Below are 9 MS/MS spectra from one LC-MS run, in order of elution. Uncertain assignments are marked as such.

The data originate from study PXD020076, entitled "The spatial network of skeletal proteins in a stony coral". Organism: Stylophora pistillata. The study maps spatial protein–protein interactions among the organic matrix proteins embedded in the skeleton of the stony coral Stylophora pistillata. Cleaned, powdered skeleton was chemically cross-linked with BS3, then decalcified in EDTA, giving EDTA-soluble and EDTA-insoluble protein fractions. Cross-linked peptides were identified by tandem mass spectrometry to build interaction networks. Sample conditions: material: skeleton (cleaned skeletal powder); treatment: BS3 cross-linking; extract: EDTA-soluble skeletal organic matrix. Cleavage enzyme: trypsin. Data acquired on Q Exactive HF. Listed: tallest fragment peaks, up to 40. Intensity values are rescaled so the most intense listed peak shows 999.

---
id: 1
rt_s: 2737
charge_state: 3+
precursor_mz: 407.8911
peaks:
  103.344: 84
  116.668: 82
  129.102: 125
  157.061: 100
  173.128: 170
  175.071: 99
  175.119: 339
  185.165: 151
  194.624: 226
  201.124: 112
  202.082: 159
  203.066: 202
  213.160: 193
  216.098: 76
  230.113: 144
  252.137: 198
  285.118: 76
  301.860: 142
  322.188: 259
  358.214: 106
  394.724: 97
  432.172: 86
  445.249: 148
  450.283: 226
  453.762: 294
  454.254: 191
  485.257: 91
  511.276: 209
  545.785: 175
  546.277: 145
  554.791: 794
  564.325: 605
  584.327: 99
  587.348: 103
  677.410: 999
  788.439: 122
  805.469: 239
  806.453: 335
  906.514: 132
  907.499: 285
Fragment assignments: {"677.410": "y5", "554.791": "y9++", "564.325": "y4", "175.119": "y1", "453.762": "y7++", "322.188": "y2", "805.469": "y6", "450.283": "y3", "511.276": "y8++", "203.066": "int(SN[Deamidated])", "545.785": "y9-H2O++", "173.128": "a2", "445.249": "y7-NH3++", "546.277": "y9-NH3++", "230.113": "int(TQ)", "906.514": "y7", "788.439": "y6-NH3", "201.124": "b2", "175.071": "int(SN[Deamidated]-CO)", "394.724": "y6-NH3++", "432.172": "int(SN[Deamidated]TQ)"}
Best hit: ISN[Deamidated]TQLNKFR
Estimated confidence: 75%
Other possibilities: ISNTQ[Deamidated]LNKFR (25%)
Same sequence; the site is what is uncertain.

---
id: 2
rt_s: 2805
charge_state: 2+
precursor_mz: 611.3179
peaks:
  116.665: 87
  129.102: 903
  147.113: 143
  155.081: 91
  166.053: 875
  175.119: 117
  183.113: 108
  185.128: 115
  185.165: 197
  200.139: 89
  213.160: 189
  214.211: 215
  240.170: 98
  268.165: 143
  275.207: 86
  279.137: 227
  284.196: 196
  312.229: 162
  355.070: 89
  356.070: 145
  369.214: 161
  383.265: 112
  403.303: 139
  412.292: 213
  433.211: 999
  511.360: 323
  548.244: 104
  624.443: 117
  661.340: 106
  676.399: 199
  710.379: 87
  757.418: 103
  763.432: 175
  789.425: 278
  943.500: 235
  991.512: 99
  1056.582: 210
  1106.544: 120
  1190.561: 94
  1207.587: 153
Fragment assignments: {"433.211": "y4", "166.053": "y1", "789.425": "b8", "943.500": "b10", "279.137": "y2", "1056.582": "b11", "369.214": "y4-CH4SO", "268.165": "int(PGL)"}
Best hit: LKAQYGGAPGLM[Oxidation]
Estimated confidence: 50%
Other possibilities: -

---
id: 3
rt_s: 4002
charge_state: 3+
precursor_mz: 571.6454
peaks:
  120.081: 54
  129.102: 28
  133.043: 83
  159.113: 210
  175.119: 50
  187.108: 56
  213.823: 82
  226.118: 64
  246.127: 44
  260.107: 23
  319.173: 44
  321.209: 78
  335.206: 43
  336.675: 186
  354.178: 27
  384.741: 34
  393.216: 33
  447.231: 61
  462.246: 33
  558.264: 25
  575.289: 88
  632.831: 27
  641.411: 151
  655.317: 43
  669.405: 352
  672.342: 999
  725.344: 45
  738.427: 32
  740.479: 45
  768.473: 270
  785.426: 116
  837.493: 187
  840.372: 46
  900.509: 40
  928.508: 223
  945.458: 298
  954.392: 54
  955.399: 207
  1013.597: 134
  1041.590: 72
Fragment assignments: {"672.342": "y6", "669.405": "b6", "945.458": "y8", "768.473": "b7", "928.508": "b8", "336.675": "y6++", "641.411": "a6", "1013.597": "a9", "785.426": "y7", "575.289": "y5", "133.043": "imm(C(cam))", "1041.590": "b9", "226.118": "int(PQ)", "447.231": "y4", "175.119": "y1", "740.479": "a7", "319.173": "y3", "335.206": "b6++", "655.317": "y6-NH3", "900.509": "a8", "384.741": "b7++", "393.216": "y7++", "354.178": "int(PQQ)", "558.264": "y5-NH3", "260.107": "int(VC[Carbamidomethyl])"}
Best hit: SLRVNVVC[Carbamidomethyl]LPQQGSR
Estimated confidence: 75%
Other possibilities: -

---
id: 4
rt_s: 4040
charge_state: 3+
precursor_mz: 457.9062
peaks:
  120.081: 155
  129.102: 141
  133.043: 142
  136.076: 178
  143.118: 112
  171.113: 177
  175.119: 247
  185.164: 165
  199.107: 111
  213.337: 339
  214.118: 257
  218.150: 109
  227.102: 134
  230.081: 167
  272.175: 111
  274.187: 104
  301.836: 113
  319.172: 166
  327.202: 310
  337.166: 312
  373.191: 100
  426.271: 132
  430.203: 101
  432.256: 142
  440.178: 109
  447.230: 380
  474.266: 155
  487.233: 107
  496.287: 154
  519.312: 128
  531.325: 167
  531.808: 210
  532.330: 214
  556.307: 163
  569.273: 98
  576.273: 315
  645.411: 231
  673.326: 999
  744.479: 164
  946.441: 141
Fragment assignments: {"673.326": "y6", "447.230": "y4", "576.273": "y5", "337.166": "y6++", "327.202": "b3", "214.118": "b2", "175.119": "y1", "319.172": "y3", "133.043": "imm(C(cam))", "946.441": "y8", "227.102": "int(PQ[Deamidated])", "426.271": "b4", "199.107": "int(PQ[Deamidated]-CO)", "487.233": "int(NLVC[Carbamidomethyl])", "430.203": "y4-NH3", "373.191": "int(LVC[Carbamidomethyl])", "569.273": "b5-NH3"}
Best hit: VNLVC[Carbamidomethyl]LPQ[Deamidated]QGSR
Estimated confidence: 95%
Other possibilities: -
Molecular formula: C57H98N18O19S | Calculated monoisotopic mass: 1370.6976 Da | Precursor mass error: -0.6 ppm

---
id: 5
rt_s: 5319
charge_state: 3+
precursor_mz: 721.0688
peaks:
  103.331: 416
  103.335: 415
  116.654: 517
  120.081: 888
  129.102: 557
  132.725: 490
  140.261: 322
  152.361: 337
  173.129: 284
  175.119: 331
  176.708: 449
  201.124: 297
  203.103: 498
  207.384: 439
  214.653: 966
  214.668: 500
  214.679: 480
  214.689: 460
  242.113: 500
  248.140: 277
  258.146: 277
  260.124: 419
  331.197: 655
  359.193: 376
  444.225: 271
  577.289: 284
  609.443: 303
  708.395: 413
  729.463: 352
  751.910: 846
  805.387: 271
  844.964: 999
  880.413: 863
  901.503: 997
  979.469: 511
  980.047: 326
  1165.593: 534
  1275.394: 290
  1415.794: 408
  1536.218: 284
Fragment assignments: {"844.964": "y17++", "901.503": "y18++", "751.910": "y15++", "331.197": "a4", "242.113": "b3-H2O", "203.103": "b2", "260.124": "b3", "708.395": "y14++", "1415.794": "y14", "359.193": "b4", "729.463": "y7", "175.119": "y1", "258.146": "int(TGV)"}
Best hit: TTGVLSVSGGLDSEKAGLVTLR via the M+1 peak
Estimated confidence: 90%
Other possibilities: -
Molecular formula: C92H162N26O33 | Calculated monoisotopic mass: 2159.1798 Da

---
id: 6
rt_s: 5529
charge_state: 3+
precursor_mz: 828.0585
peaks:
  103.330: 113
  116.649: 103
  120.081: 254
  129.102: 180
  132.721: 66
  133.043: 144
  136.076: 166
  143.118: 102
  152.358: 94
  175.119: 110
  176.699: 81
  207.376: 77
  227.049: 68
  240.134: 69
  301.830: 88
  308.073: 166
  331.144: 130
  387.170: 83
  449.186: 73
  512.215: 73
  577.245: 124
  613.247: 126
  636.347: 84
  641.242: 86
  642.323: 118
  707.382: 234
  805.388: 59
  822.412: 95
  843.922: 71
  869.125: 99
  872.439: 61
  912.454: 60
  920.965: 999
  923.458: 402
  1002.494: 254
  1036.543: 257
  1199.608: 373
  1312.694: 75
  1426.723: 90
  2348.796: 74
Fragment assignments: {"923.458": "y8", "1199.608": "y10", "1036.543": "y9", "120.081": "imm(F)", "707.382": "y6", "136.076": "imm(Y)", "133.043": "imm(C(cam))", "331.144": "b3", "175.119": "y1", "143.118": "a2", "822.412": "y7", "636.347": "y5", "449.186": "int(MYPG)", "805.388": "y7-NH3"}
Best hit: GLC[Carbamidomethyl]MYPGPYN[Deamidated]KYITDAGFKER via the M+1 peak
Estimated confidence: 90%
Other possibilities: -
Molecular formula: C112H165N27O33S2 | Calculated monoisotopic mass: 2480.1505 Da

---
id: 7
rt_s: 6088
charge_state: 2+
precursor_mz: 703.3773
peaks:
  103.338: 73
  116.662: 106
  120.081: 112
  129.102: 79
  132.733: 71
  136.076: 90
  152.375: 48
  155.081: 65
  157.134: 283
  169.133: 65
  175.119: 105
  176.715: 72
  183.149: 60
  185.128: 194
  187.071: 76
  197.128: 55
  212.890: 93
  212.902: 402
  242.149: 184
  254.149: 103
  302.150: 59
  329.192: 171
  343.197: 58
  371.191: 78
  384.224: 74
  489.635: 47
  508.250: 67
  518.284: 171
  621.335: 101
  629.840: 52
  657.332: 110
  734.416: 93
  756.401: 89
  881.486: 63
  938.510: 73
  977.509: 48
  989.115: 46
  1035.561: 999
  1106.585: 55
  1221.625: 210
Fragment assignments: {"1035.561": "y9", "157.134": "a2", "1221.625": "y11", "185.128": "b2", "242.149": "b3", "518.284": "y9++", "120.081": "imm(F)", "175.119": "y1", "621.335": "y5", "734.416": "y6", "371.191": "b4", "187.071": "int(GE)", "938.510": "y8", "508.250": "y4", "155.081": "int(PG)", "881.486": "y7", "302.150": "int(PGF)", "343.197": "a4"}
Best hit: AIGEPGFLIFAN[Deamidated]R
Estimated confidence: 95%
Other possibilities: -
Molecular formula: C66H100N16O18 | Calculated monoisotopic mass: 1404.7402 Da | Precursor mass error: -0.1 ppm

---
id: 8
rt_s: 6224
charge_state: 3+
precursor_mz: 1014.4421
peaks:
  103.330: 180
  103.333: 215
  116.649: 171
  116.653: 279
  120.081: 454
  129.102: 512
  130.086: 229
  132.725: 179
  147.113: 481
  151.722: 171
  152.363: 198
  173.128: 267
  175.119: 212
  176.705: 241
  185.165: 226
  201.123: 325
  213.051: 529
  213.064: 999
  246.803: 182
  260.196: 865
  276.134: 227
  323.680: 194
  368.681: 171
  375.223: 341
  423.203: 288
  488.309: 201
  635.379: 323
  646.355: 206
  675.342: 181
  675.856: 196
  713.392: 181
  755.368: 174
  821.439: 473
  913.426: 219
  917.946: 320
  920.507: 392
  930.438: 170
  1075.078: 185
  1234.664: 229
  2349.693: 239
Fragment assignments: {"260.196": "y2", "129.102": "y1-H2O", "147.113": "y1", "821.439": "y7", "120.081": "imm(F)", "920.507": "y8", "375.223": "y3", "201.123": "b2", "635.379": "y5", "173.128": "a2", "130.086": "y1-NH3", "1234.664": "y11", "488.309": "y4", "755.368": "y13++"}
Best hit: ISNWDFC[Carbamidomethyl]DGSSFDC[Carbamidomethyl]DEGKVGEFLDLK via the M+1 peak
Estimated confidence: 90%
Other possibilities: -
Molecular formula: C132H190N32O47S2 | Calculated monoisotopic mass: 3039.2903 Da

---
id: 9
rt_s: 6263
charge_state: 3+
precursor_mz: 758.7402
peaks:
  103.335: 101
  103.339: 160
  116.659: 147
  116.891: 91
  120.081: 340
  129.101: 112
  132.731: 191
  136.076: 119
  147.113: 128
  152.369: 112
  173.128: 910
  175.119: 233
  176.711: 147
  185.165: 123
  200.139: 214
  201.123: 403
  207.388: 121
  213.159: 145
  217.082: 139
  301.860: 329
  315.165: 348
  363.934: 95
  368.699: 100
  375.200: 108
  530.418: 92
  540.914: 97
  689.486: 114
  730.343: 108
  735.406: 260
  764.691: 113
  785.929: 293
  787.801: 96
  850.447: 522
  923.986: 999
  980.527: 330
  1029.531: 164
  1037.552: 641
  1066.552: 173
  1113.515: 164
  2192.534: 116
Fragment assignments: {"923.986": "y16++", "173.128": "a2", "1037.552": "y18++", "850.447": "y15++", "201.123": "b2", "315.165": "b3", "120.081": "imm(F)", "980.527": "y17++", "785.929": "y14++", "735.406": "y13++", "175.119": "y1", "375.200": "int(NLF)"}
Best hit: SLNLFETGIRGEGIQELLQ[Deamidated]R
Estimated confidence: 45%
Other possibilities: SLNLFETGIRGEGIQ[Deamidated]ELLQR (35%)
Same sequence; the site is what is uncertain.